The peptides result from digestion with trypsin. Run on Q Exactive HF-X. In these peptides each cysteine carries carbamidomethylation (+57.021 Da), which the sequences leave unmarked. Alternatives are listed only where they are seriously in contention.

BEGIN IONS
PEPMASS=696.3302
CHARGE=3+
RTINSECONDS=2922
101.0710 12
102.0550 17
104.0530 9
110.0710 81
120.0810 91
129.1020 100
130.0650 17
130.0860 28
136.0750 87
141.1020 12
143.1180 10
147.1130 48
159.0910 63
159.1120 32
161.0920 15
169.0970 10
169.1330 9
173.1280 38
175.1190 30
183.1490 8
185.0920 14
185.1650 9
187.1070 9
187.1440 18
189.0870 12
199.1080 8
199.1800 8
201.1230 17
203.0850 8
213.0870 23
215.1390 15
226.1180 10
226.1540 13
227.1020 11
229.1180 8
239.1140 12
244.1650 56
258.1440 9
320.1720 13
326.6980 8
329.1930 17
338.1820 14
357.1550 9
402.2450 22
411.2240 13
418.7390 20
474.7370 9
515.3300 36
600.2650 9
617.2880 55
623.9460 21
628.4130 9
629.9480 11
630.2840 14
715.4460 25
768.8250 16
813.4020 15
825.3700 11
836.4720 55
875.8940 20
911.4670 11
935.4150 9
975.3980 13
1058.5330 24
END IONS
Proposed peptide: TSWSPAGENVFSYHITYK
Confidence: 0.90
Mods: none | Precursor error: -5.2 ppm | Matched intensity: 44% | Backbone bonds with an ion: 7 of 17 | Measured neutral mass: 2085.969 Da
Annotation:
y1 +K: 147.11
y3 +TY: 411.22
y7: 911.47
y8 +F: 1058.53
y14^2: 813.40
b2 +TS: 189.09
b6: 630.28
y1-18: 129.10
y1-17: 130.09
b3-18: 357.16
a2: 161.09
internal-PAG: 226.12
E immonium: 102.06
H immonium: 110.07
F immonium: 120.08
Y immonium: 136.08
W immonium: 159.09